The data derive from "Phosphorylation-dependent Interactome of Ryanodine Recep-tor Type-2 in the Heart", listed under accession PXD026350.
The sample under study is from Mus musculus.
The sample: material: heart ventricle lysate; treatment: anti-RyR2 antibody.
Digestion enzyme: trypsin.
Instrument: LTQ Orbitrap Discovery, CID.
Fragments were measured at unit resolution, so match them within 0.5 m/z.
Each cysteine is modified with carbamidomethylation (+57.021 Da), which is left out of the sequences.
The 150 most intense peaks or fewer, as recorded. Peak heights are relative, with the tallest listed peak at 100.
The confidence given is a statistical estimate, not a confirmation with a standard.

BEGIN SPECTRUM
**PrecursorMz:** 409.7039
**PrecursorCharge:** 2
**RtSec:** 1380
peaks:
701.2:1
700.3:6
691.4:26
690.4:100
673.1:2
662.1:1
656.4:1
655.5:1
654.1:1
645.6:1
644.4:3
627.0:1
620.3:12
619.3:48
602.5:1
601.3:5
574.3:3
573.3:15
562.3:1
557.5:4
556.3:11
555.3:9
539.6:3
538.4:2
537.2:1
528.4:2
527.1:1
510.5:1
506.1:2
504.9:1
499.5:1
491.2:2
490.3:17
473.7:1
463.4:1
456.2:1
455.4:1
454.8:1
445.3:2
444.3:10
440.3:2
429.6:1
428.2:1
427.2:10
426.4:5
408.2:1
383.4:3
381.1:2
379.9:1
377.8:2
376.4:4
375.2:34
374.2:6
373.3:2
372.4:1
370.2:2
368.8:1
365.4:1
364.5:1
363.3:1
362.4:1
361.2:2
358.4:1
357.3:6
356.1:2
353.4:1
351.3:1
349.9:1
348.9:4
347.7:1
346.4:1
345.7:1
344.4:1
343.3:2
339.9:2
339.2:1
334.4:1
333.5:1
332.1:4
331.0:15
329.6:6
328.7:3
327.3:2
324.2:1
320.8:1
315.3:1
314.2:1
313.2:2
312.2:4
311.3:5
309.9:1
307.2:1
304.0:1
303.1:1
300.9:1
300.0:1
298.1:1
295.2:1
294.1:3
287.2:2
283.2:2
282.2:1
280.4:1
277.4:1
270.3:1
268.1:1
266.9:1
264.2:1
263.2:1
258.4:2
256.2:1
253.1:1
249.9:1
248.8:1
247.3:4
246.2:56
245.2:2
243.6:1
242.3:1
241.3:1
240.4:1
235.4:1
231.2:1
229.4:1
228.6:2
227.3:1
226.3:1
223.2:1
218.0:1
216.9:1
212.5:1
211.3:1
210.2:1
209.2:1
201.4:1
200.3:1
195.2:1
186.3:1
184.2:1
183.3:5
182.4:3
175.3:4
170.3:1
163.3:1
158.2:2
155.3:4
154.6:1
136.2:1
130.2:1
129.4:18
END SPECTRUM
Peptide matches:
* KAEDEAR (prob. 99%)
Modified residues: none
Formula: C32H55N11O14
Error: +0.3 ppm
Explained intensity: 65%
Backbone bonds with an ion: 6 of 6
Organism: Mus musculus
Precursor neutral mass: 817.393 Da
Order not fixed by the main ion series: none
Matched peaks:
mz,ion
690.4,y6
246.2,y2
619.3,y5
375.2,y3
691.4,y6 isotope
490.3,y4
573.3,b5
620.3,y5 isotope
556.3,b5-NH3
427.2,b4-NH3
444.3,b4
555.3,b5-H2O
357.3,y3-H2O
311.3,b3-H2O
183.3,b2-NH3
601.3,y5-H2O
557.5,b5-NH3 isotope
175.3,y1
574.3,b5 isotope
644.4,b6
445.3,b4 isotope
491.2,y4 isotope
358.4,y3-H2O isotope
428.2,b4-NH3 isotope
602.5,y5-H2O isotope